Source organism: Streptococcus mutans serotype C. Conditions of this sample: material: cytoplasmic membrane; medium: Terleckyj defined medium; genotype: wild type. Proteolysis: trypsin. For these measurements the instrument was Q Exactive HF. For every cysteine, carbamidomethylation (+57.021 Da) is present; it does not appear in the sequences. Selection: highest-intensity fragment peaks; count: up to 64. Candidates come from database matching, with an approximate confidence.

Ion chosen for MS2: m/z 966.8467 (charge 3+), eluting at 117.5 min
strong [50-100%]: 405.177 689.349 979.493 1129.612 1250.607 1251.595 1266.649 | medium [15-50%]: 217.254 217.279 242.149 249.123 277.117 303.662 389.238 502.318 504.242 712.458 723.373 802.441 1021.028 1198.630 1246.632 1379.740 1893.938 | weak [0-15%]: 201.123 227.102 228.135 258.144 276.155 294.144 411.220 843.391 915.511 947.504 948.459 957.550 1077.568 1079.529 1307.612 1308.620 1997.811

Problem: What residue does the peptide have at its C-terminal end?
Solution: That is lysine (K).

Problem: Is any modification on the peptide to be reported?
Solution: No.

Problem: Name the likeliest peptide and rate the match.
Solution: FEQVLQIFSQAEVLHGDGTSPILLEK (confident)

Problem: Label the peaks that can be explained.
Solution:
ion	m/z
y2	276.155
y3	389.238
y4	502.318
y6	712.458
y9	957.550
y11	1129.612
y12	1266.649
y13	1379.740
y18^2+	947.504
y19^2+	1021.028
y20^2+	1077.568
b2	277.117
b3	405.177
b4	504.242
y2-H2O	258.144
b23-H2O^2+	1246.632
a2	249.123
int QV	228.135
int LQ	242.149

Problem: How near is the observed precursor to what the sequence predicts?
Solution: Error +0.3 ppm vs. calculated m/z 966.8464.

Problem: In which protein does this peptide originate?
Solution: Trk system potassium uptake protein TrkA (IGS65_000925, A0AAX1K3D4), residues 36 to 61.